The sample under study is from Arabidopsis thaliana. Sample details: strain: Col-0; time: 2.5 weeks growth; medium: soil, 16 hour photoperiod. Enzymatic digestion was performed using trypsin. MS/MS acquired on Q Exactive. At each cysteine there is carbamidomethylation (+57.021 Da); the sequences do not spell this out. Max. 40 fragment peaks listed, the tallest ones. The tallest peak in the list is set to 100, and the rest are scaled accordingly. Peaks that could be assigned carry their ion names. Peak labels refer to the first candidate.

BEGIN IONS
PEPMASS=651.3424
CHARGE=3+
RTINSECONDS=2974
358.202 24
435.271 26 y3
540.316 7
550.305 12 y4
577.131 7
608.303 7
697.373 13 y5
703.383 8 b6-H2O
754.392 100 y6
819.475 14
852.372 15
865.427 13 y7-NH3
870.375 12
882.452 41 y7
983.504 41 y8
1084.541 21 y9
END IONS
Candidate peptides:
1. YSIPLFFTTQGFDIFR	fairly confident
Chemical formula: C96H134N20O24
Calculated monoisotopic mass: 1950.9880 Da
Error: +8.9 ppm
Bonds covered: 7 of 15
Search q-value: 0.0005